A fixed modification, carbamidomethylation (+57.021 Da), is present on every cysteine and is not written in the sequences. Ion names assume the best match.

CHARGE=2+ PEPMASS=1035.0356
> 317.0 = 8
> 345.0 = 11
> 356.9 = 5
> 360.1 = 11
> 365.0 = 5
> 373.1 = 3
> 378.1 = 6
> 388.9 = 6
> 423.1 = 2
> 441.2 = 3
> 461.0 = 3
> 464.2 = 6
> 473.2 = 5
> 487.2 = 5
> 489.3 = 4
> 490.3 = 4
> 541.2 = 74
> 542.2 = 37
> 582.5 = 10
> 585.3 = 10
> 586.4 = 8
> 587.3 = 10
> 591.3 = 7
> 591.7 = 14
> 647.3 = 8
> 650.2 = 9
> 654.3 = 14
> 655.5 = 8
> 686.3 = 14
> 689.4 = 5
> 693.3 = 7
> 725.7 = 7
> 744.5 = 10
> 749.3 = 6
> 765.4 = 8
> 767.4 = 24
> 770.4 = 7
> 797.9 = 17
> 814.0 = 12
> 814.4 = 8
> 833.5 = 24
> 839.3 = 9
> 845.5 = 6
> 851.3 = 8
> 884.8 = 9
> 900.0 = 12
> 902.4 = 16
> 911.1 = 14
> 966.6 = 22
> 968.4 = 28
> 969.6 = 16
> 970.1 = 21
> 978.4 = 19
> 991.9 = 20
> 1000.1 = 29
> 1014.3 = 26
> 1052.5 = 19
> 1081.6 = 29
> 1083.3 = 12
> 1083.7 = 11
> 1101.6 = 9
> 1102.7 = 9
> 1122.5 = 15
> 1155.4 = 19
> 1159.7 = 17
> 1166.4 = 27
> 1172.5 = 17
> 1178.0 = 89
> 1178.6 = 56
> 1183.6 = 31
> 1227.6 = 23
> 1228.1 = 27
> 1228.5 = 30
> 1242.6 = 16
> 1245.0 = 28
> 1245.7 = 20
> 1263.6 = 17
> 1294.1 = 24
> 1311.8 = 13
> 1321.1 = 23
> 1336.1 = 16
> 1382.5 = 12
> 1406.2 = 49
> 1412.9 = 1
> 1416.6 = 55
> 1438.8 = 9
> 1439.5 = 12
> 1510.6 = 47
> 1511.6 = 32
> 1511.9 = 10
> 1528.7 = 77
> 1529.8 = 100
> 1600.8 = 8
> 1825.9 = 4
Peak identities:
* 345.0 = y2 +YY
* 541.2 = y4 +PV
* 654.3 = y5 +I
* 968.4 = y9
* 1081.6 = y10 +L
* 388.9 = b4
* 1101.6 = b11
* 1172.5 = b12 +A
* 1528.7 = b16
* 1155.4 = b12-NH3
* 1242.6 = b13-NH3
* 1510.6 = b16-H2O
* 655.5 = y5 isotope
* 969.6 = y9 isotope
* 1511.6 = b16-H2O isotope
Putative peptide: MVSAGEAIQTLASGVIPVYY
Chance of being right: 90%
Calculated mass: 2068.0551 Da
Bonds covered: 7 of 19
Measured neutral mass: 2068.057 Da

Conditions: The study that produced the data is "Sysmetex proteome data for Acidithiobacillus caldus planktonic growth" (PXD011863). The specimen is from Acidithiobacillus caldus. Sample details: material: planktonic cells. The peptides result from digestion with trypsin. The instrument used was LTQ Orbitrap Elite. Fragment m/z values are accurate only to about 0.5.